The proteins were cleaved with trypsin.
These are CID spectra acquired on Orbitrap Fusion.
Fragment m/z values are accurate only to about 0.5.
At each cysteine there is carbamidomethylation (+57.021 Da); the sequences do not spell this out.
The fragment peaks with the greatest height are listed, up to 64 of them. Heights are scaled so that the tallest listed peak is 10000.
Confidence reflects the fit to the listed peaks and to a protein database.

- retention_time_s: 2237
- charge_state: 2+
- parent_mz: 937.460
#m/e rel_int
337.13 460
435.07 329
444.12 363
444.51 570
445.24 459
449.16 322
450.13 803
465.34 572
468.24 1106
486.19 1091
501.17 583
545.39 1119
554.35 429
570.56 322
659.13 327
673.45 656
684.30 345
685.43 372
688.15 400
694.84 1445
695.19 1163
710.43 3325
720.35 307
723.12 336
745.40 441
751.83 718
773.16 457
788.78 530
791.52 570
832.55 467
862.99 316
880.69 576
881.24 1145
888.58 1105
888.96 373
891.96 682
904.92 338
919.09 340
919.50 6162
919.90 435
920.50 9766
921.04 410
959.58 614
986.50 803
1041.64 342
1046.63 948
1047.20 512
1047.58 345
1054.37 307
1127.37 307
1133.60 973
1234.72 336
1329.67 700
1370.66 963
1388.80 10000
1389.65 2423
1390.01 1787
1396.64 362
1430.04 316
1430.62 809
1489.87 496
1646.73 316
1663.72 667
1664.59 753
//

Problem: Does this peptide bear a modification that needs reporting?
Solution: No, none.

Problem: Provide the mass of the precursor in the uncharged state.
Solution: Multiplying (m/z − 1.00728) by 2 gives a neutral mass of 1872.905 Da.

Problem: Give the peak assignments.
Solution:
- y4, 444.12
- y5, 545.39
- y6, 673.45
- y8, 888.58
- y9, 959.58
- y10, 1046.63
- y11, 1133.60
- y12, 1234.72
- y14, 1388.80
- y14++, 694.84
- y15, 1489.87
- y15++, 745.40
- y17, 1663.72
- y17++, 832.55
- y18++, 881.24
- b5, 486.19
- b11, 986.50
- b14, 1329.67
- b15, 1430.62
- y14-H2O, 1370.66
- y17-NH3, 1646.73
- b5-H2O, 468.24
- y14 13C, 1389.65
- y17 13C, 1664.59

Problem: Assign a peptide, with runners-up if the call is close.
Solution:
1) LPSSTPGTSSASQQTPATR (very high)

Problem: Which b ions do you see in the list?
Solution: b5, b11, b14 and b15.